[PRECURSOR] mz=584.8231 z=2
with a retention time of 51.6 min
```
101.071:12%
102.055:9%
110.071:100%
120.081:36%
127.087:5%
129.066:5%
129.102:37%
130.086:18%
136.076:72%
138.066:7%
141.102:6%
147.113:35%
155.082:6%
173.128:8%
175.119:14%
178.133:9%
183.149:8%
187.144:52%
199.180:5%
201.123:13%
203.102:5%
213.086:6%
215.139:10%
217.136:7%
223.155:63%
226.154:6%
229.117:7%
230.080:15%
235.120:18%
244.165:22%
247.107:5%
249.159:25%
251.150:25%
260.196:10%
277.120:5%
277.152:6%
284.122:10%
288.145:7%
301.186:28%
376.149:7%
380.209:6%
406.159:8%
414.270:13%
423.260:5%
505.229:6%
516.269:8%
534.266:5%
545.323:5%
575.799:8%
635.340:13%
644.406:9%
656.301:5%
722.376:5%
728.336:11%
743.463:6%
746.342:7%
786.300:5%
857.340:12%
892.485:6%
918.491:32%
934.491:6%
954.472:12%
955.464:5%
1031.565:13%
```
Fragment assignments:
y1 147.113
y2 244.165
y3 301.186
y4 414.270
y8 918.491
b2 251.150
b5 656.301
y1-H2O 129.102
y1-NH3 130.086
y2-H2O 226.154
b3-H2O 380.209
a2 223.155
internal-GP-CO 127.087
internal-GP 155.082
internal-EV-CO 201.123
internal-EV 229.117
internal-FE 277.120
internal-FEE 406.159
internal-FEEV 505.229
E immonium 102.055
H immonium 110.071
F immonium 120.081
Peptide: HIFEEVIGPK - very strong
PTMs: none
Molecular formula: C55H85N13O15
Theoretical neutral mass: 1167.6288 Da
Error: +2.4 ppm
Matched intensity: 51%
Cleavages seen: 6 of 9
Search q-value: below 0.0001
Order not shown by the fragments: H1-I2, F3-E5

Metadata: Sample: Drosophila melanogaster. Protein cleavage by trypsin. Instrument: Q Exactive (fragmentation by HCD).